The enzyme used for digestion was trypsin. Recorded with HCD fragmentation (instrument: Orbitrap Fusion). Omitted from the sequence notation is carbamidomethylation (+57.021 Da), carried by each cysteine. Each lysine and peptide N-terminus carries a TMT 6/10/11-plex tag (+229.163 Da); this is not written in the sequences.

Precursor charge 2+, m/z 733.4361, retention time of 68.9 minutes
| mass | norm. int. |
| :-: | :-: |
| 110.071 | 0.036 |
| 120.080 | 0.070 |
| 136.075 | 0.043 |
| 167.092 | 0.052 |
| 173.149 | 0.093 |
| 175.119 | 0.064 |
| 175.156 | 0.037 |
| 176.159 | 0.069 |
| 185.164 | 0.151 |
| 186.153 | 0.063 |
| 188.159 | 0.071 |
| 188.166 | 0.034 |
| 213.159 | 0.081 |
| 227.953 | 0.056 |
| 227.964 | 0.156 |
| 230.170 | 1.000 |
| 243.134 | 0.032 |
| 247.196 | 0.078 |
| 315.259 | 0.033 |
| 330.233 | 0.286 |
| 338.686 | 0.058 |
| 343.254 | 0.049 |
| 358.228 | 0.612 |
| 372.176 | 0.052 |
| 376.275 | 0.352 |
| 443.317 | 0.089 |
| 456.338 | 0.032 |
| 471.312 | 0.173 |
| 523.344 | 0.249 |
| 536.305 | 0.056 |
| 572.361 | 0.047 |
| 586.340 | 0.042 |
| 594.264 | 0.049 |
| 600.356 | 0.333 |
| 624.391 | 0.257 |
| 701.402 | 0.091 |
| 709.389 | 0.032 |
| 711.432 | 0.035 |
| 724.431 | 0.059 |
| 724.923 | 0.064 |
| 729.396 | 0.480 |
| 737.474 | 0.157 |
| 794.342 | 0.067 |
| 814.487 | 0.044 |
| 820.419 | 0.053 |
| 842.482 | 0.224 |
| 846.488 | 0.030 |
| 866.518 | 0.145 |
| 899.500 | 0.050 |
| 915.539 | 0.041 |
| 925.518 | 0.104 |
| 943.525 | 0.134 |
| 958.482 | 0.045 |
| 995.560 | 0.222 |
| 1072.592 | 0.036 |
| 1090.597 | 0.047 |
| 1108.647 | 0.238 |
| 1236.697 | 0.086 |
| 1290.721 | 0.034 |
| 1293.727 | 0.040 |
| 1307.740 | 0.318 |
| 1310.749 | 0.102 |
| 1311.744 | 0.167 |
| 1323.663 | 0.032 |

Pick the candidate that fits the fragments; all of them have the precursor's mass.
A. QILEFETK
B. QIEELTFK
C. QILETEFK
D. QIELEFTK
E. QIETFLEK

Option: B; peptide: QIEELTFK.

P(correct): 99%
Ion assignments: 376.275: y1; 523.344: y2; 624.391: y3; 737.474: y4; 866.518: y5; 995.560: y6; 1108.647: y7; 358.228: b1; 471.312: b2; 600.356: b3; 729.396: b4; 842.482: b5; 943.525: b6; 1090.597: b7; 925.518: b6-H2O; 1072.592: b7-H2O; 330.233: a1; 443.317: a2; 572.361: a3; 701.402: a4; 814.487: a5; 915.539: a6; 724.431: prec-H2O++; 724.923: prec-NH3++; 243.134: int IE; 372.176: int IEE; 120.080: imm(F); 230.170: intact tag